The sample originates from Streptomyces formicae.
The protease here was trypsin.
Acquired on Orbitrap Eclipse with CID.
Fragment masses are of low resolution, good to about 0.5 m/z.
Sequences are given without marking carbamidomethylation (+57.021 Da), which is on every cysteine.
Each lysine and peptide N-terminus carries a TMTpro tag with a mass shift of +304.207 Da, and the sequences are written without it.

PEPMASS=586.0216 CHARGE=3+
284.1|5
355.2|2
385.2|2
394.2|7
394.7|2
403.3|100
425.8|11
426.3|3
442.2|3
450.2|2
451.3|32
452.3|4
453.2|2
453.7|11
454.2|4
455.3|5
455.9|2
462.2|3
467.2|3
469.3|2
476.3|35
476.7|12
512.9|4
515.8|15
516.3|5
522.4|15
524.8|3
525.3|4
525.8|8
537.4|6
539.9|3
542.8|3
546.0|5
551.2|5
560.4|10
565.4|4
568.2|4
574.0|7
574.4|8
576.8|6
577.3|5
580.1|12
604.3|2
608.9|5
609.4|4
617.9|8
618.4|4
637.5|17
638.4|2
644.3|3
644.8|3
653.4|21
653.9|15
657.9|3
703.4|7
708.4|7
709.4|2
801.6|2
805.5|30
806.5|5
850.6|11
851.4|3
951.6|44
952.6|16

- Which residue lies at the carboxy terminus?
  The residue is lysine (K).

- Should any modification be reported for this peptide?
  None to report.

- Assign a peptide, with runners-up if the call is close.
  LLTAFTPADAK, probability 0.99

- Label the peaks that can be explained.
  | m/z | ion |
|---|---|
| 403.3 | y5++ |
| 425.8 | b5++ |
| 451.3 | y1 |
| 452.3 | y1 iso1 |
| 453.7 | y6++ |
| 476.3 | b6++ |
| 515.8 | b7-H2O++ |
| 522.4 | y2 |
| 524.8 | b7++ |
| 560.4 | b8++ |
| 580.1 | precursor-H2O+++ |
| 617.9 | b9++ |
| 637.5 | y3 |
| 638.4 | y3 iso1 |
| 653.4 | b10++ |
| 703.4 | b4 |
| 708.4 | y4 |
| 709.4 | y4 iso1 |
| 805.5 | y5 |
| 806.5 | y5 iso1 |
| 850.6 | b5 |
| 851.4 | b5 iso1 |
| 951.6 | b6 |
| 952.6 | b6 iso1 |

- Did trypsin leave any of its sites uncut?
  None were missed.

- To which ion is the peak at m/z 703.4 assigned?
  That peak, m/z 703.4, is b4: the first 4 residues (LLTA), charge 1+.